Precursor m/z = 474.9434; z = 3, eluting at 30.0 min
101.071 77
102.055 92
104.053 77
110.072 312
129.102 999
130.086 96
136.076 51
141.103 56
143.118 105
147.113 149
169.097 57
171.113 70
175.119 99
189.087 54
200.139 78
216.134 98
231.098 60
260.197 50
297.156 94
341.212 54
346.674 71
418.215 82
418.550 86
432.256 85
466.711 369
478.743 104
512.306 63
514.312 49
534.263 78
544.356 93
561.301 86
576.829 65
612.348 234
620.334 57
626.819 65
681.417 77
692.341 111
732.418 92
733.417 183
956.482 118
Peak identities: 147.113: y1, 544.356: y5, 681.417: y6, 341.212: y6 2+, 512.306: y10 2+, 576.829: y11 2+, 612.348: y12 2+, 200.139: b2, 129.102: y1-H2O, 130.086: y1-NH3, 102.055: imm(E), 110.072: imm(H)
Best hit: AKAESAALHAGLRK
Conf.: 0.90
Could also be: none found
PTMs: none | Theoretical neutral mass: 1421.8103 Da | Error: -1.4 ppm | Share of listed intensity explained: 47% | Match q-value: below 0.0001 | Observed mass: 1421.808 Da

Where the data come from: The study covers Homo sapiens and Mus musculus. The digesting enzyme was trypsin. Which instrument? Q Exactive.